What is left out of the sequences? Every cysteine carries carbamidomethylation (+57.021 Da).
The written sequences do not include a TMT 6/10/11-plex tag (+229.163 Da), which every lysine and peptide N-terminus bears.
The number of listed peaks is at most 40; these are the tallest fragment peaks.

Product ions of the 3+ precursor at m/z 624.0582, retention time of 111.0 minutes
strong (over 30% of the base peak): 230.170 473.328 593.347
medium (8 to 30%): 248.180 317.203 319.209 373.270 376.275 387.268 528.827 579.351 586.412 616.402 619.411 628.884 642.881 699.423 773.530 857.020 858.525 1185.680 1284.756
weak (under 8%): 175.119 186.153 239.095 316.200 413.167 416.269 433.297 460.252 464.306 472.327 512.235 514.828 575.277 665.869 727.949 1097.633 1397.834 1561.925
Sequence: SVKPGEEVIPK (confident)
Modifications: only the fixed ones | Precursor mass error: -0.9 ppm | Bonds covered: 9 of 10 | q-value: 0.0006 | Cleavage: one end was not made by the enzyme | Order not fixed by the main ion series: P4-G5
Fragment matches:
- 376.275: y1
- 473.328: y2
- 586.412: y3
- 1097.633: y8
- 727.949: y9²⁺
- 317.203: b1
- 416.269: b2
- 773.530: b3
- 387.268: b3²⁺
- 464.306: b5²⁺
- 528.827: b6²⁺
- 1185.680: b7
- 593.347: b7²⁺
- 1284.756: b8
- 642.881: b8²⁺
- 1397.834: b9
- 699.423: b9²⁺
- 413.167: int. PGEE
- 512.235: int. PGEEV
- 230.170: whole tag

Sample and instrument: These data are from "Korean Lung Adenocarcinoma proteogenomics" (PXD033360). The sample under study is from Homo sapiens. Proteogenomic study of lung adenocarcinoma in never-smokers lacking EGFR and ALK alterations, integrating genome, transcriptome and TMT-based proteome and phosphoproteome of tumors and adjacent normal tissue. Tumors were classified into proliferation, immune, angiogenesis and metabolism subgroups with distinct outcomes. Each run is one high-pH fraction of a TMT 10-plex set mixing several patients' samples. Sample details: material: lung tissue; clinical group: never-smoker lung adenocarcinoma without EGFR or ALK alteration; extract: tryptic peptides, high-pH reversed-phase fraction, global proteome; fraction: 3. Digestion protease: trypsin. The instrument in this experiment was Q Exactive; ions were fragmented by HCD.